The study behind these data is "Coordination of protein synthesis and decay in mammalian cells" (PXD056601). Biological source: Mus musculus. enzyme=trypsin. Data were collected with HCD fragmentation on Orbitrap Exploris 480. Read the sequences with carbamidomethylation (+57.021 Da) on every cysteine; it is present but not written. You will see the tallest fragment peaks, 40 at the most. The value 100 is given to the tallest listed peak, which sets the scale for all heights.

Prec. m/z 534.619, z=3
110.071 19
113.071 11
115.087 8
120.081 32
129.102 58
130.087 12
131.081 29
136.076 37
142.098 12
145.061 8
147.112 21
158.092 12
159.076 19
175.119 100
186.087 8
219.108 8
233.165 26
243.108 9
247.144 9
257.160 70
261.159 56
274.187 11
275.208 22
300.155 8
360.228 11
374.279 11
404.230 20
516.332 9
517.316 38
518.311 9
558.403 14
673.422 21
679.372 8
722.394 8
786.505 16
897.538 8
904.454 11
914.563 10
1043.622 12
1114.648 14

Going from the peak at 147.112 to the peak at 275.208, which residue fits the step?
Subtraction gives 128.096, which matches the residue mass of lysine (K) (128.095).

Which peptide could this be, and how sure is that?
ASSGGQAEQLDALVKK
How sure: firm

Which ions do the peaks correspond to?
129.102 is y1-H2O; 131.081 is a2; 275.208 is y2; 673.422 is y6; 147.112 is y1; 159.076 is b2; 786.505 is y7; 1114.648 is y10; 558.403 is y5; 1043.622 is y9; 130.087 is y1-NH3; 374.279 is y3; 914.563 is y8; 243.108 is internal GGQ; 897.538 is y8-NH3; 300.155 is internal LDA; 722.394 is y14++

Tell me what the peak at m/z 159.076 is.
That's b2 at m/z 159.076, in other words the first 2 residues (AS), charge 1+.

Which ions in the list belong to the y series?
y1, y2, y3, y5, y6, y7, y8, y9, y10 and y14.

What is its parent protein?
Glutaredoxin-related protein 5, mitochondrial (Glrx5, Q80Y14), residues 32 to 47.